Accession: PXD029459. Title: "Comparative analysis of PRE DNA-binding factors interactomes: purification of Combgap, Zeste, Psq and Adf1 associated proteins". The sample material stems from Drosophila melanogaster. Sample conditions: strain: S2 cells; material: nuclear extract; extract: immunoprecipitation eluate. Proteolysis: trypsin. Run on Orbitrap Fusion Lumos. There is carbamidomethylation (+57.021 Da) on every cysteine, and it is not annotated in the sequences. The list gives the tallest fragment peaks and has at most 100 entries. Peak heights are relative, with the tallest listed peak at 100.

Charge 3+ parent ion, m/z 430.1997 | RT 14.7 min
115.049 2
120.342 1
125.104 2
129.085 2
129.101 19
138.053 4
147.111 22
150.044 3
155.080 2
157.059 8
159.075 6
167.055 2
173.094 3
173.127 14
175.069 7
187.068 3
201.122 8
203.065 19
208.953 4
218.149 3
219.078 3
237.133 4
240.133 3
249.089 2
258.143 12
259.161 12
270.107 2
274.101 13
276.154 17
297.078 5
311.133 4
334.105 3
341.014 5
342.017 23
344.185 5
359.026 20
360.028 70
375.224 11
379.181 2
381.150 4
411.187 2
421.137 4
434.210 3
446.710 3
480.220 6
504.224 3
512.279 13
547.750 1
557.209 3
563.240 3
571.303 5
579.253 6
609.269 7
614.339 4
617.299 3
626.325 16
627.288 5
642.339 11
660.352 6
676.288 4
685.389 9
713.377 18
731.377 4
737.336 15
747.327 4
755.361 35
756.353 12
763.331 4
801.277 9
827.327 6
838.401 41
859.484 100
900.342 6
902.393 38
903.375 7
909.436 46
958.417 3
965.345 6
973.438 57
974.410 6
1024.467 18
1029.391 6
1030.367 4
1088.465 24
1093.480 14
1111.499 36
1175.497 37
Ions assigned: y1+ +K = 147.11 | y2+ +E = 276.15 | y3+ +V = 375.22 | y4+ +H = 512.28 | y5+ +N = 626.33 | y6+ +E = 755.36 | y7+ +M(ox) = 902.39 | y8+ +A = 973.44 | y9+ +D = 1088.47 | y10+ +S = 1175.50 | b2+ +IS = 201.12 | y1-H2O+ = 129.10 | y2-H2O+ = 258.14 | y7-CH4SO+ = 838.40 | y8-CH4SO+ = 909.44 | y9-CH4SO+ = 1024.47 | y10-CH4SO+ = 1111.50 | y10-H2O++ = 579.25 | a2+ = 173.13 | SDA internal = 274.10 | DAM(ox) internal = 334.11 | ENH internal = 381.15 | SDAM(ox) internal = 421.14 | ENHV internal = 480.22
Candidates:
- ISDAM(ox)ENHVEK 99%
Modified residues: oxidation on M5 | Molecular formula: C52H85N15O21S | Monoisotopic mass: 1287.5765 Da | Precursor mass error: +0.6 ppm | Bonds covered: 10 of 10 | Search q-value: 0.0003 | Measured neutral mass: 1287.577 Da